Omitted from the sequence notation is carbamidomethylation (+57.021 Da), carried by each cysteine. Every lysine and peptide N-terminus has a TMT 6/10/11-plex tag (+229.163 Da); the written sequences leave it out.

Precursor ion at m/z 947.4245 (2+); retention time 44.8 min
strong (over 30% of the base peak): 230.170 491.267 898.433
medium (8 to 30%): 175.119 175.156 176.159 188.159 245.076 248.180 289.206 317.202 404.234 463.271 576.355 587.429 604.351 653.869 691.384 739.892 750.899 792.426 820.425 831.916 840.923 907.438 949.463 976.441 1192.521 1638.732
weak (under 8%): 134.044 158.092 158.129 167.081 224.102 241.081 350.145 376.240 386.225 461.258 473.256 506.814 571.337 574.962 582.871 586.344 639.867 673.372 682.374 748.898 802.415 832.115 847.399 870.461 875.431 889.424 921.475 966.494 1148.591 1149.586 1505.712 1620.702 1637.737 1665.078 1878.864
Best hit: SSSISEEKGDS[Phospho]DD - 0.99
Monoisotopic mass: 1892.8294 Da
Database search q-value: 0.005
Protein: Apoptotic chromatin condensation inducer in the nucleus (ACIN1, Q9UKV3)
Residues: 206-218
Protein's organism: Homo sapiens
Neutral mass: 1892.834 Da
Residues the ladder does not order: S11-D12
Peak identities:
134.044 y1
317.202 b1
404.234 b2
491.267 b3
604.351 b4
691.384 b5
820.425 b6
949.463 b7
653.869 b8++
682.374 b9++
739.892 b10++
847.399 y6-H3PO4
976.441 y7-H3PO4
1192.521 y9-H3PO4
386.225 b2-H2O
473.256 b3-H2O
586.344 b4-H2O
673.372 b5-H2O
802.415 b6-H2O
831.916 b12-H3PO4++
289.206 a1
376.240 a2
463.271 a3
576.355 a4
792.426 a6
921.475 a7
898.433 prec-H3PO4++
230.170 cleaved tag

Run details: The origin of the sample is Homo sapiens. Four biliary tract cancer cell lines were treated with the LAT1-specific inhibitor JPH203 to examine changes in protein expression and phosphorylation signalling. Treated and control samples of each cell line were labelled with tandem mass tags and analysed as whole proteome and as IMAC-enriched phosphoproteome, each labelled set split into several fractions. The sample: strain: KKU-213; material: biliary tract cancer cells; extract: IMAC phosphopeptide enrichment. Peptides were produced with trypsin as the protease. Instrument of acquisition: Q Exactive.